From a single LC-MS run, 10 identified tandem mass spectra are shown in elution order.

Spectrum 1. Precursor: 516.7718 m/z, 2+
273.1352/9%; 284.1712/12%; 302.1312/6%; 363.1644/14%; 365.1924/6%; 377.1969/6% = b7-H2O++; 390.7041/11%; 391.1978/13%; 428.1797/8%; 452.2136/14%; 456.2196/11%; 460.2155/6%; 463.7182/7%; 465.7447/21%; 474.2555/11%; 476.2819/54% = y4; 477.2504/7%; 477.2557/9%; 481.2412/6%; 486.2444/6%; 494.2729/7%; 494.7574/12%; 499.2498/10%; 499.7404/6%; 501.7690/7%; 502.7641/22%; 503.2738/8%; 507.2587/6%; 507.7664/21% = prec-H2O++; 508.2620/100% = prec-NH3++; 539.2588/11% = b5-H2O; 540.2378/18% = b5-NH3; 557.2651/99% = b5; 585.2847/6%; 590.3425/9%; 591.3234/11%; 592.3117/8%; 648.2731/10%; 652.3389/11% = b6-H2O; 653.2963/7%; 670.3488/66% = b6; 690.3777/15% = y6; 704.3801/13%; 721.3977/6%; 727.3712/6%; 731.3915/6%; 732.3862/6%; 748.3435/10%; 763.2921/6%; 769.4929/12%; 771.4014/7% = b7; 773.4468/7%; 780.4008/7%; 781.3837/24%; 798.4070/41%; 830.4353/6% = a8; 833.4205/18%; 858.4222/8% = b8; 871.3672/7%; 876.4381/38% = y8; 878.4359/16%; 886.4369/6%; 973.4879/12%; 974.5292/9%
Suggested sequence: RGEVDITSR 99%

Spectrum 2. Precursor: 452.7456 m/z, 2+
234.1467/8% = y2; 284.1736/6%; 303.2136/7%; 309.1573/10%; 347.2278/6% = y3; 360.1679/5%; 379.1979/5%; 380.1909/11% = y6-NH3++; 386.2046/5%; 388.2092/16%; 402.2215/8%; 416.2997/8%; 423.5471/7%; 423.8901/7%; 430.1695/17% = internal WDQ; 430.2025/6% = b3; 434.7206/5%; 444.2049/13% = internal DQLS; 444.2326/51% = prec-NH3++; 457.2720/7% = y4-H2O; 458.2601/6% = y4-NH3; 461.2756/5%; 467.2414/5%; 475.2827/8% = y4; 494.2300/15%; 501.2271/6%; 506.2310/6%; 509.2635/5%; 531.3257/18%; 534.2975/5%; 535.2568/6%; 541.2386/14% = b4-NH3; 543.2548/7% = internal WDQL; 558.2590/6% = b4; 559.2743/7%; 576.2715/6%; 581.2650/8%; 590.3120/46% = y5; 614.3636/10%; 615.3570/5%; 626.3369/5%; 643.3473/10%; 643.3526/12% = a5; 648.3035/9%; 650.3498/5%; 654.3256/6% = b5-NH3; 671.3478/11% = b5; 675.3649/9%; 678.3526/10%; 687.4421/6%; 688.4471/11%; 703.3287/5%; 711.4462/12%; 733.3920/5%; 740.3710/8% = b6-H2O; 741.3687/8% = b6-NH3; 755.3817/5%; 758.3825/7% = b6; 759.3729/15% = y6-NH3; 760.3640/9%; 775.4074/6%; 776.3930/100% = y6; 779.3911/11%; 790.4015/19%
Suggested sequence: KWDQLSK 99%

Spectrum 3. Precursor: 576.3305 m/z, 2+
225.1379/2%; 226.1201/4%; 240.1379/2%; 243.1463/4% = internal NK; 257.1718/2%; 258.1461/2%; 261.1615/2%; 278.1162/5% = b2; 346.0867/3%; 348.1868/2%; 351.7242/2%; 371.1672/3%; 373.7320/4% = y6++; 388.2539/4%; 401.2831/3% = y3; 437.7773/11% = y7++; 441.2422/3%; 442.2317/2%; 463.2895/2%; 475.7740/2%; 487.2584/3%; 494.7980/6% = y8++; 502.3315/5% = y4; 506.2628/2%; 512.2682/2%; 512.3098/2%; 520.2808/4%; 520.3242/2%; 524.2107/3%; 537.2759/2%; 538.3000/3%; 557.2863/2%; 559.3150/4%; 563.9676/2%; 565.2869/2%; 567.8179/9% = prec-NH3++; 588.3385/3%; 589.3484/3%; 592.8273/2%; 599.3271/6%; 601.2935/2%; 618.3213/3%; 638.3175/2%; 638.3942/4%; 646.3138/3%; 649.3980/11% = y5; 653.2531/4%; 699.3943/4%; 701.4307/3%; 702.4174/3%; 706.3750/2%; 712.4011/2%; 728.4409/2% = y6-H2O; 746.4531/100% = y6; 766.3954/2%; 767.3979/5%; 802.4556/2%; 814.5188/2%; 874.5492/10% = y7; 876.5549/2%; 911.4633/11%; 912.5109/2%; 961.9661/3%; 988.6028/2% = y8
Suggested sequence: YNKPFTLLR 99%

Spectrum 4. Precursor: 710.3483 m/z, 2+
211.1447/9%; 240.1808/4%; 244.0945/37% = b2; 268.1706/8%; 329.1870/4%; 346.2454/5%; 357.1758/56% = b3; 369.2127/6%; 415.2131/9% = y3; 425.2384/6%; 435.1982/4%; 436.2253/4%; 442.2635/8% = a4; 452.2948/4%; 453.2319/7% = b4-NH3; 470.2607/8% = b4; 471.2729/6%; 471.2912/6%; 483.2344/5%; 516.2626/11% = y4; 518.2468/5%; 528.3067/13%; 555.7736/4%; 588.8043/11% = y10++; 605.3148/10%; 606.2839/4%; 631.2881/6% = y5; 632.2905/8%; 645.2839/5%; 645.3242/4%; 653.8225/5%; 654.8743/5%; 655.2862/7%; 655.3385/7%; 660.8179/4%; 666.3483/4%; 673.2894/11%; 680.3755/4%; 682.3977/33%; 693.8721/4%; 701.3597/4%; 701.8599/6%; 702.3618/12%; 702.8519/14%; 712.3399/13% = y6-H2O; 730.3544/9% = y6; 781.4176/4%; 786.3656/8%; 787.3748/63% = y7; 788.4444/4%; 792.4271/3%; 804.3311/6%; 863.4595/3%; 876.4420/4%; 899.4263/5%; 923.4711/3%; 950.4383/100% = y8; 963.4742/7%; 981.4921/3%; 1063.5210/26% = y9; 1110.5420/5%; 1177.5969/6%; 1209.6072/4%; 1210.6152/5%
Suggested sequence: DQLIYGVDTHMK 99%

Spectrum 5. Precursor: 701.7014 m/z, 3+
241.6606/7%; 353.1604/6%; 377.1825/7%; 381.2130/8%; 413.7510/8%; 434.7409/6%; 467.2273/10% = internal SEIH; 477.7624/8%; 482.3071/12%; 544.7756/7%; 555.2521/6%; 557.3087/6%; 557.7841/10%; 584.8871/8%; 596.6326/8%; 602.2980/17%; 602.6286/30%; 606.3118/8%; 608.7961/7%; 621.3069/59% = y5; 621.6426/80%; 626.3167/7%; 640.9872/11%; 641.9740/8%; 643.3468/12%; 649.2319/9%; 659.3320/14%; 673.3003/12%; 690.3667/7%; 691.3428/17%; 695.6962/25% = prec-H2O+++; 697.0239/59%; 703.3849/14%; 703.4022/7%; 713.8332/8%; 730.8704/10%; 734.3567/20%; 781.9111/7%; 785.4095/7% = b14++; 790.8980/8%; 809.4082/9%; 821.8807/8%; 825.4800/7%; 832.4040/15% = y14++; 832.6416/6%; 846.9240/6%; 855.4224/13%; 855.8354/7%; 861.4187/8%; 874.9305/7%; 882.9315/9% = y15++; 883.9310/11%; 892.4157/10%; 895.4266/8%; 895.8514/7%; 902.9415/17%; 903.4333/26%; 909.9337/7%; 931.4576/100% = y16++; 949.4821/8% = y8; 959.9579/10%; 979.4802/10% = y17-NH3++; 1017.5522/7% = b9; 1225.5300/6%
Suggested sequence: KLPTFTSEIHQSLSNC[Carbamidomethyl]LK 90%

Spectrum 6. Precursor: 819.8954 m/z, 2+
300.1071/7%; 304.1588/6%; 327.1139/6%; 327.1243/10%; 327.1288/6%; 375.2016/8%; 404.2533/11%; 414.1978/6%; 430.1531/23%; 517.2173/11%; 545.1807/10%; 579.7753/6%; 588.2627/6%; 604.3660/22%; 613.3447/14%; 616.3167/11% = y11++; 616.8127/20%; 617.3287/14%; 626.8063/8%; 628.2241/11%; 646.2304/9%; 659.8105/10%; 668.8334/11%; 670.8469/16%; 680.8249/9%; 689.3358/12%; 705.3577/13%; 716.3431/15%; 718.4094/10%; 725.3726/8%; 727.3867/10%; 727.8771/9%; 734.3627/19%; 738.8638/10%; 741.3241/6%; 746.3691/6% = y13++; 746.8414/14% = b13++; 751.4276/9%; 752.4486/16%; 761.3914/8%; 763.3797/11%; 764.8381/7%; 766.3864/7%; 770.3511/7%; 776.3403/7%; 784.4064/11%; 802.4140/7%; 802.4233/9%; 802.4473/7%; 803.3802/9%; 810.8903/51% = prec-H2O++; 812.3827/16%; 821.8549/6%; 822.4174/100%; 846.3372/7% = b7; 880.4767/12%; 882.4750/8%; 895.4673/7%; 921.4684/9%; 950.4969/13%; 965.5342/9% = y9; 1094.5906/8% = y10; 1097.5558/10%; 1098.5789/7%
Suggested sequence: FMEHETAMLTSLTK 90%

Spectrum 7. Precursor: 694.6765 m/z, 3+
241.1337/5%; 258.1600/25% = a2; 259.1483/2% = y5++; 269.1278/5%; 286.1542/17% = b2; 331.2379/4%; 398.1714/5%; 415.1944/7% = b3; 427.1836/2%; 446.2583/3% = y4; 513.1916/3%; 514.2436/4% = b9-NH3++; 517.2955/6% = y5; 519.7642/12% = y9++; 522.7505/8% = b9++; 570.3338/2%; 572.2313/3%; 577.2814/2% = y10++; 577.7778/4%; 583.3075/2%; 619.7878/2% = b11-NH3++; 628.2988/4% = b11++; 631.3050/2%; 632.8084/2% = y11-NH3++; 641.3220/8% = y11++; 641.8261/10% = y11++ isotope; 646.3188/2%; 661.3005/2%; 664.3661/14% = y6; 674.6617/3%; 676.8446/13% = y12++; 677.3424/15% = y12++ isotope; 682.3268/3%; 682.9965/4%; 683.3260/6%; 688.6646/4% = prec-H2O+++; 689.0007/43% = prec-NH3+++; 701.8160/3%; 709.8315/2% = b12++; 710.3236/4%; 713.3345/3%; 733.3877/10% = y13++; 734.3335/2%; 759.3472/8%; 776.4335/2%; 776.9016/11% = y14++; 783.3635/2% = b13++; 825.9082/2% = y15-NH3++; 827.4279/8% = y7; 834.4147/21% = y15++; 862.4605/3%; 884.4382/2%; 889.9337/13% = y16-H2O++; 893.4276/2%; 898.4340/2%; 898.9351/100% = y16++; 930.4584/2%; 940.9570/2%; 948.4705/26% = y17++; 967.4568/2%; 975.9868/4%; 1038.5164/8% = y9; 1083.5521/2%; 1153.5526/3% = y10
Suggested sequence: WVEDSLAKDPNYFADLAK 99%

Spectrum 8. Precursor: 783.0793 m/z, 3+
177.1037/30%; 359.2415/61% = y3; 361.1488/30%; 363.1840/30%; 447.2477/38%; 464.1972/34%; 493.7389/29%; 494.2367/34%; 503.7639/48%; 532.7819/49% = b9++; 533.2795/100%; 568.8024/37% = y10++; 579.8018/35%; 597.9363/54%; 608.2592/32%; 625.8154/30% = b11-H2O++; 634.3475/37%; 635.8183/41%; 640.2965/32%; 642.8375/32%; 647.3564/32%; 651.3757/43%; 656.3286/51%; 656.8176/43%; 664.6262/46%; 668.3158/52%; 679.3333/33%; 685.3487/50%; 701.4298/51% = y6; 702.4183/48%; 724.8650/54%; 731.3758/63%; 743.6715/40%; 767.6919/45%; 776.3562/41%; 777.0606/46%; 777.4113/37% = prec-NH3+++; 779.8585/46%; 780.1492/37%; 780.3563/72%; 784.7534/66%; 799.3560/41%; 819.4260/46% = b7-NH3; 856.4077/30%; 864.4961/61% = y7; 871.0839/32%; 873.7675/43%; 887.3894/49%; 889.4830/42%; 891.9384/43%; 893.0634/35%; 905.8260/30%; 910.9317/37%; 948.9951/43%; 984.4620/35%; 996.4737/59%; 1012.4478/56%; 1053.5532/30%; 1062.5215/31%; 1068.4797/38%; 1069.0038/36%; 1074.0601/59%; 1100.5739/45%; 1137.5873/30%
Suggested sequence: MQHNVLILDFGSQYTQLIAR 90%

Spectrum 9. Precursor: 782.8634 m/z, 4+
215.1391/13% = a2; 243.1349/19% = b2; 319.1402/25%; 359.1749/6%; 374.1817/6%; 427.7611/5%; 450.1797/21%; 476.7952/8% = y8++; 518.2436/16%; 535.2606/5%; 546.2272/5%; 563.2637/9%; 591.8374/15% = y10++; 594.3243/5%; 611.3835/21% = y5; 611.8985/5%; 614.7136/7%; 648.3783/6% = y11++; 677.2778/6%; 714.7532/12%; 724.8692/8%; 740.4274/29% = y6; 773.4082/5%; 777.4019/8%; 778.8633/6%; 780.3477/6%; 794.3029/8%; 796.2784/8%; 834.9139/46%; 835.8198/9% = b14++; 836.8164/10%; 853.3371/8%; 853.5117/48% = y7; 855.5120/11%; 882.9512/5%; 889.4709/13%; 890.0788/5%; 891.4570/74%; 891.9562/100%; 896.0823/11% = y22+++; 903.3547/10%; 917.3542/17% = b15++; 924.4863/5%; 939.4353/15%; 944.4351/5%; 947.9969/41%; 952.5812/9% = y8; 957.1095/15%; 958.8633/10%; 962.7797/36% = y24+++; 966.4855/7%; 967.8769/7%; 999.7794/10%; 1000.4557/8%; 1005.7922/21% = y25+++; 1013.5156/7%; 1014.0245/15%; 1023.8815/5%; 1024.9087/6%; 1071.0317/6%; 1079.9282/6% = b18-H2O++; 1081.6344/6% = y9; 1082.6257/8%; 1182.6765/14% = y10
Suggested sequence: IEAEEDEDEEHTENYITEVIETHLIK 90%

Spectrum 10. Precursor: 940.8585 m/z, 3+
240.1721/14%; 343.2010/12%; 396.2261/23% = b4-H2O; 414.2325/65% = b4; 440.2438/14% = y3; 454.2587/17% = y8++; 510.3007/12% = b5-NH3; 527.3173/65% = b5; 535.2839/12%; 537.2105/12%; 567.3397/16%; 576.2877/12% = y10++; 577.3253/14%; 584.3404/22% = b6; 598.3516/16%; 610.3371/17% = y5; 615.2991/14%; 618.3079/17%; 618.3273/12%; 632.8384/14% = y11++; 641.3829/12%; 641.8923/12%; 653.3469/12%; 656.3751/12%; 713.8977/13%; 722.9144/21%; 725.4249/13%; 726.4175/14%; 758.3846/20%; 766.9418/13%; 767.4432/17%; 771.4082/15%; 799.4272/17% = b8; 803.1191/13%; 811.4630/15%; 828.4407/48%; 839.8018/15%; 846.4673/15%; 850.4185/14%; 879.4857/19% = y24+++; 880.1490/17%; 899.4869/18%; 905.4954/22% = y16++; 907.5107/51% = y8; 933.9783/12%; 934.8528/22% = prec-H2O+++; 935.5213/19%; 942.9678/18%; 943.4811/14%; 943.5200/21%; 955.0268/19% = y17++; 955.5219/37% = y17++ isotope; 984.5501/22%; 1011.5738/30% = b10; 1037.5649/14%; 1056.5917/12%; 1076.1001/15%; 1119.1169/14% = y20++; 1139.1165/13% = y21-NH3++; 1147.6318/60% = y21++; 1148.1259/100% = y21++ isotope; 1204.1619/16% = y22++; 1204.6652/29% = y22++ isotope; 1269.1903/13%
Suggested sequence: LATQIGSQLVGVLYILDEPSIGLHQR 90%

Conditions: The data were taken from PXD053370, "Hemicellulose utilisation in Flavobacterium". Organism: Flavobacterium sp. F52. Conditions of this sample: strain: DSM2064 (UW101); material: whole cells; medium: minimal A medium with xyloglucan. The proteins underwent trypsin digestion. Instrument: Orbitrap Fusion.